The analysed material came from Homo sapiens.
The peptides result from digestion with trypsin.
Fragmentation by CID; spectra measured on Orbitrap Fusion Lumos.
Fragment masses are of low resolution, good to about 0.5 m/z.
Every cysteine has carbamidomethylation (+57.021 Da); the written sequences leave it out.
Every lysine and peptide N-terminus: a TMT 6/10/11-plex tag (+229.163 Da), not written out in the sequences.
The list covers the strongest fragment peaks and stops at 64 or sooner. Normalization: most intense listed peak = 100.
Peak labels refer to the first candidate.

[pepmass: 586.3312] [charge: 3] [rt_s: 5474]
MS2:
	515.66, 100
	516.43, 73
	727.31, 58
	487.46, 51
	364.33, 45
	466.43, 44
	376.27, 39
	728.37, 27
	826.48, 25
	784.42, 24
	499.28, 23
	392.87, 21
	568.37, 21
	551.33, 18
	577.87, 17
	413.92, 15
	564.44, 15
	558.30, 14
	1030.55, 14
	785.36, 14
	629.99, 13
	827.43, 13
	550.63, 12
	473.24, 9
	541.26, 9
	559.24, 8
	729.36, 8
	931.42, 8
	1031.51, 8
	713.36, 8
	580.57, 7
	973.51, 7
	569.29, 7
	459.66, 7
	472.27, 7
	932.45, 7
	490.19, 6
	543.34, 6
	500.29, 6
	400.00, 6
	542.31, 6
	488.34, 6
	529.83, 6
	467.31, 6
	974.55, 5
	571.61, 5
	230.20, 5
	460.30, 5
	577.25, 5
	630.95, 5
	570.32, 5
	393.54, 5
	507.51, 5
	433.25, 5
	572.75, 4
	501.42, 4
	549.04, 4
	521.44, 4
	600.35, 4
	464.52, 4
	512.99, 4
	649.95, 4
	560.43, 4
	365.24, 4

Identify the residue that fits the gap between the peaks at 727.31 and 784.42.
That is a gap of 57.11, so it matches glycine (G) (residue mass 57.02).

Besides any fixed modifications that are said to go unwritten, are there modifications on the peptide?
Modifications to report: none.

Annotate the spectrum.
y4 at 499.28, y6 at 727.31, y6^2 at 364.33, y7 at 784.42, y7^2 at 392.87, y8 at 931.42, y8^2 at 466.43, y10^2 at 551.33, b2 at 472.27, b5 at 713.36, b6 at 826.48, b6^2 at 413.92, b7 at 973.51, b7^2 at 487.46, b8 at 1030.55, b8^2 at 515.66, b9^2 at 564.44, b10^2 at 629.99, b3-H2O at 541.26, y4 iso1 at 500.29, y6 iso1 at 728.37, y7 iso1 at 785.36, b6 iso1 at 827.43, b7 iso1 at 974.55, b8 iso1 at 1031.51

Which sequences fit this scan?
ELSPGIFGPMPNLR
Chance of being right: 99%